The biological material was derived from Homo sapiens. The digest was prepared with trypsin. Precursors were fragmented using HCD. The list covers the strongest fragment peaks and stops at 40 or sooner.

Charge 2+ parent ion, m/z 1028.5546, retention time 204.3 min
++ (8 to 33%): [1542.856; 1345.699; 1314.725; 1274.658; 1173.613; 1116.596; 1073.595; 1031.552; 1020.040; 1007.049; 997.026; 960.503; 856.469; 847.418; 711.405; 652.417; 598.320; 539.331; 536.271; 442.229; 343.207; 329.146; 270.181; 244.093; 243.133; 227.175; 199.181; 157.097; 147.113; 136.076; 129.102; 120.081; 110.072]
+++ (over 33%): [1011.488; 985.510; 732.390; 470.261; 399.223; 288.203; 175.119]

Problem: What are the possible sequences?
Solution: (carb)-LLEAQIATGGVIDPVHSHR [99%]

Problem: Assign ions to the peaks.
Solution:
175.119	y1
536.271	y4
732.390	y6
847.418	y7
960.503	y8
1116.596	y10
1173.613	y11
1274.658	y12
1345.699	y13
157.097	b1
270.181	b2
399.223	b3
470.261	b4
598.320	b5
711.405	b6
129.102	a1
1020.040	precursor-NH3^2
243.133	int. LE
329.146	int. EAQ
442.229	int. LEAQ
110.072	Imm-H

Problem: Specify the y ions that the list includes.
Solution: y1, y4, y6, y7, y8, y10, y11, y12 and y13.

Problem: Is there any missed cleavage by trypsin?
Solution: None.

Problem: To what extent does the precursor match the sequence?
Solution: m/z calculated: 1028.5503. Resulting error: +4.1 ppm.

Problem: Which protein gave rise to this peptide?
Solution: Plectin (PLEC, Q15149), residues 2942 to 2960 (not unique: other genes encoding it, 1).